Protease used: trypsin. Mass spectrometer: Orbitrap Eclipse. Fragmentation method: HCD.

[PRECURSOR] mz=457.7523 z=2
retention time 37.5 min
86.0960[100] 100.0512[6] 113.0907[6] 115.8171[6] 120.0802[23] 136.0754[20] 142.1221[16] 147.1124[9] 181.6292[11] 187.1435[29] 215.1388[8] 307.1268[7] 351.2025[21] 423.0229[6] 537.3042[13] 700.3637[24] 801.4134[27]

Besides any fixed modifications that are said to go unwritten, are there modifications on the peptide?
No, none to report.

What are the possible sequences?
ITYSVGFK
Estimated confidence: 99%

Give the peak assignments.
86.0960 = imm(L/I), 187.1435 = a2+, 801.4134 = y7+, 700.3637 = y6+, 120.0802 = imm(F), 351.2025 = y3+, 136.0754 = imm(Y), 537.3042 = y5+, 147.1124 = y1+, 215.1388 = b2+

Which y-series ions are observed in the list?
y1, y3, y5, y6 and y7.

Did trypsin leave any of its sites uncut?
Missed cleavages: none.

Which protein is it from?
Indole-3-acetaldehyde oxidase (AAO2, Q7G192), residues 835 to 842; the same sequence is also encoded elsewhere (other genes: 4).